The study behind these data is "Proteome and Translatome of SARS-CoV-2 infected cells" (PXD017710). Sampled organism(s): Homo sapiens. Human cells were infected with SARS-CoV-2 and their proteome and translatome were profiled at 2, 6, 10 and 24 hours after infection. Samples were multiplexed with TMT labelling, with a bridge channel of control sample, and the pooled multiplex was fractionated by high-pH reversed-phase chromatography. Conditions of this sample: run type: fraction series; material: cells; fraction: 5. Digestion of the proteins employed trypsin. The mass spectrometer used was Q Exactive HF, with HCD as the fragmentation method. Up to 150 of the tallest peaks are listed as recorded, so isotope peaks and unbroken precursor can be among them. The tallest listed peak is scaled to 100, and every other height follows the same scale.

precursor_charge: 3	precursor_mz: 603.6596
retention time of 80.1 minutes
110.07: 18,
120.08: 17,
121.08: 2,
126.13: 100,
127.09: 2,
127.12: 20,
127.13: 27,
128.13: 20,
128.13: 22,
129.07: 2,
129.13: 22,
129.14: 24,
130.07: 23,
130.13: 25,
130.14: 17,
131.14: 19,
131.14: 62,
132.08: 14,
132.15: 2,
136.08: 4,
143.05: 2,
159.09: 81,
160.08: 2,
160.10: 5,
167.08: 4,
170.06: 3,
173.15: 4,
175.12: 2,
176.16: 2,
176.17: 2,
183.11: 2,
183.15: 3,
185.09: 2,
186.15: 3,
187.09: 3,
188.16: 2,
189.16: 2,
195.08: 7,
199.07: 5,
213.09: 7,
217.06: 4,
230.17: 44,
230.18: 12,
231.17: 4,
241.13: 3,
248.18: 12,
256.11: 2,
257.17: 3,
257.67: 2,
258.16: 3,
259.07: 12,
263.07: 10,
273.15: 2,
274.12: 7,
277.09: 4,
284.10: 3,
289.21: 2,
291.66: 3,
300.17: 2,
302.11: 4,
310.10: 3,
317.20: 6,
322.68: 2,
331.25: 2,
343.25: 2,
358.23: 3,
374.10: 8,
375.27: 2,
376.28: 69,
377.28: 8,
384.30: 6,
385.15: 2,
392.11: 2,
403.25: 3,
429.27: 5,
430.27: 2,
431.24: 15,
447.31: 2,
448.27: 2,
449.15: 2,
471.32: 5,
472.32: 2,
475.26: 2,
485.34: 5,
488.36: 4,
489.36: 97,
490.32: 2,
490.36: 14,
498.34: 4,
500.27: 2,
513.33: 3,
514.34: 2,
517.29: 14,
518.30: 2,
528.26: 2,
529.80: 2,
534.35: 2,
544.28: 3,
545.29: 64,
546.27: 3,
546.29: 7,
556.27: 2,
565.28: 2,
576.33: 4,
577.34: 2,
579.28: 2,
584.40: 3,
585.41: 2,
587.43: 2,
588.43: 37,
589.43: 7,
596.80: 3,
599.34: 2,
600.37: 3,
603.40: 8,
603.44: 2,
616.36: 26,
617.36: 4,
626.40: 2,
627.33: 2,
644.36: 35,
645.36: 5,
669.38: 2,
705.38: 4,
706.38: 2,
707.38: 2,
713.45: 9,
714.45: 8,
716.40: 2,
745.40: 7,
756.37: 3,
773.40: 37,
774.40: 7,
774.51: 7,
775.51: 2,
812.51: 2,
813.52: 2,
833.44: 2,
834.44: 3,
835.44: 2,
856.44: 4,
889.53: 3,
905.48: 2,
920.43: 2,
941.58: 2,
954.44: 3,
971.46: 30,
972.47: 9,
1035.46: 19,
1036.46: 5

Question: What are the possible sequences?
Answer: [+229.1629]-SNNVEM[+15.9949]DWVLK[+229.1629] [very high, 99%]

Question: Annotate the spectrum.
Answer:
tag reporter	126.13
tag reporter	127.12
tag reporter	127.13
tag reporter	128.13
tag reporter	128.13
tag reporter	129.13
tag reporter	129.14
tag reporter	130.13
tag reporter	130.14
tag reporter	131.14
tag reporter	131.14
tag reporter iso1	132.15
W immonium	159.09
W immonium iso1	160.10
cleaved tag	230.17
cleaved tag iso1	231.17
internal EM[+15.9949]-H2O	259.07
internal M[+15.9949]D	263.07
internal DW-CO	274.12
internal EM[+15.9949]	277.09
a1	289.21
internal DW	302.11
b1	317.20
internal EM[+15.9949]D-H2O	374.10
y1	376.28
y1 iso1	377.28
internal EM[+15.9949]D	392.11
a2	403.25
b2	431.24
internal M[+15.9949]DW	449.15
y2	489.36
y2 iso1	490.36
a3	517.29
a3 iso1	518.30
b3-NH3	528.26
b3	545.29
b3 iso1	546.29
y3	588.43
y3 iso1	589.43
a4	616.36
a4 iso1	617.36
b4-NH3	627.33
b4	644.36
b4 iso1	645.36
a5	745.40
b5-NH3	756.37
b5	773.40
b5 iso1	774.40
y4	774.51
y4 iso1	775.51
b6-CH4SO	856.44
y5	889.53
b6	920.43
b7-CH4SO	971.46
b7-CH4SO iso1	972.47
b7	1035.46
b7 iso1	1036.46